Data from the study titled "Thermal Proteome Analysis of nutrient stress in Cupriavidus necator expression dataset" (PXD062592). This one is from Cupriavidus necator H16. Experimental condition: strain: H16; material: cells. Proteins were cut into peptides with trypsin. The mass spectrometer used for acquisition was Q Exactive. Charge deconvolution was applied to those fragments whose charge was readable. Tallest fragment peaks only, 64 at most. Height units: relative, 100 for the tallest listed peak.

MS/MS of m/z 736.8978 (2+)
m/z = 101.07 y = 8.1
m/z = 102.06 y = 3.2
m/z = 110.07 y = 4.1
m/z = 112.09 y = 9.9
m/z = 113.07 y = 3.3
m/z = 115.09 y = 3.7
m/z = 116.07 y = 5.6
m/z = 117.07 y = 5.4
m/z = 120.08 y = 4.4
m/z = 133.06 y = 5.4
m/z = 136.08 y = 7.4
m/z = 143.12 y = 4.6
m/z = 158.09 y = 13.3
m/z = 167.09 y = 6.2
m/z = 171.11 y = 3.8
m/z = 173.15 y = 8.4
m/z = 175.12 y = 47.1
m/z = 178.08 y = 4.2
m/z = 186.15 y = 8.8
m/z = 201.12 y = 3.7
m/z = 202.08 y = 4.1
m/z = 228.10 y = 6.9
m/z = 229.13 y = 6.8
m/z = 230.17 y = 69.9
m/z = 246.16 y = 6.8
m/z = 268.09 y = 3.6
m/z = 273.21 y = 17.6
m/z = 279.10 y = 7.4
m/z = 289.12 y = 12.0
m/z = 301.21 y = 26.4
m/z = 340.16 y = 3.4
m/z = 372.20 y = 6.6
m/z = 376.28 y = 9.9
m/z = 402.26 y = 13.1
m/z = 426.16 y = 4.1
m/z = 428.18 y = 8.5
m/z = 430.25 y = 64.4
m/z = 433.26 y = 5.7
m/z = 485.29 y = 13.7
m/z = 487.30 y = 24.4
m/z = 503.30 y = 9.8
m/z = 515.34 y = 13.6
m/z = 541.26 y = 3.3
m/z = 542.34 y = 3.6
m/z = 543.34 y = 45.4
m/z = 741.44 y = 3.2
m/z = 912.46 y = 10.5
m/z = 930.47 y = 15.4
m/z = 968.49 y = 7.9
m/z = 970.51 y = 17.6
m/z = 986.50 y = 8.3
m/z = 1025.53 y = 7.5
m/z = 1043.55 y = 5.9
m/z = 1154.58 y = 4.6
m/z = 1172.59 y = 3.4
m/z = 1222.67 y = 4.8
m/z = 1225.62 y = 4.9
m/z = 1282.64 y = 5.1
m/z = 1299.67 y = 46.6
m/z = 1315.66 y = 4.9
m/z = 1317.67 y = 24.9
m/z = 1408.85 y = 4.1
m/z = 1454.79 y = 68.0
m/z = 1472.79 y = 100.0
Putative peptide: unassigned
Neutral mass: 1471.781 Da